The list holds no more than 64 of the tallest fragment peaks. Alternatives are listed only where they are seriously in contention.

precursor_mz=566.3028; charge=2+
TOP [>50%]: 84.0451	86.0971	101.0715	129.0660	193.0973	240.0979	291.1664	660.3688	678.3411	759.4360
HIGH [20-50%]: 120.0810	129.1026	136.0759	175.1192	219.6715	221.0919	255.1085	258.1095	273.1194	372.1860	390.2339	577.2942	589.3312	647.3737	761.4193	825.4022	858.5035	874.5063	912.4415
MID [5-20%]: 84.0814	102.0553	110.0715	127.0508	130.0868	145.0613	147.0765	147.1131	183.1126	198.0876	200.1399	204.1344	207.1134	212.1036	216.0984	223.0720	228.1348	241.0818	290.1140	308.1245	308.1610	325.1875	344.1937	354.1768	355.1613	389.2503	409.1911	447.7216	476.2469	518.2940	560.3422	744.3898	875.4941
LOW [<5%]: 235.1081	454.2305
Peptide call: EQINSGLVSGK (confident, 99%)
Modified residues: none; Chemical formula: C47H82N14O18; Monoisotopic mass: 1130.5932 Da; Error: -1.9 ppm; Backbone bonds with an ion: 8 of 10; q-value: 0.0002; Precursor neutral mass: 1130.591 Da; Residues the ladder does not order: E1-Q2, G6-L7
Peak labels: 84.05 [imm E-18], 84.08 [imm K-17], 86.10 [imm L/I], 101.07 [imm Q], 102.06 [a(1)], 129.10 [y(1)-18], 130.09 [y(1)-17], 147.11 [y(1)], 204.13 [y(2)], 240.10 [b(2)-18], 241.08 [b(2)-17], 258.11 [b(2)], 291.17 [y(3)], 390.23 [y(4)], 560.34 [y(6)], 647.37 [y(7)], 744.39 [y(8)-17], 761.42 [y(8)], 874.51 [y(9)]
Likely also present: GSQVVAAETIR/2 at m/z 565.81, with 145.06 [b(2)], 175.12 [y(1)], 273.12 [b(3)], 372.19 [b(4)], 389.25 [y(3)], 518.29 [y(4)], 589.33 [y(5)], 660.37 [y(6)], 759.44 [y(7)], 858.50 [y(8)]

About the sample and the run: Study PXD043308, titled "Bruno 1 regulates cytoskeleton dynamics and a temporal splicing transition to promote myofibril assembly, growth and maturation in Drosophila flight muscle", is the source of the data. Taxonomy: Drosophila melanogaster. Dissected flight muscle (30 flies per sample) processed with iST kit (trypsin); peptides separated on 25 cm C18 nanoLC column, 100 min gradient; Q Exactive HF, data-dependent top-10 acquisition, label-free. Conditions of this sample: material: flight muscle. Protease: trypsin. Mass spectrometer Q Exactive HF, fragmentation HCD.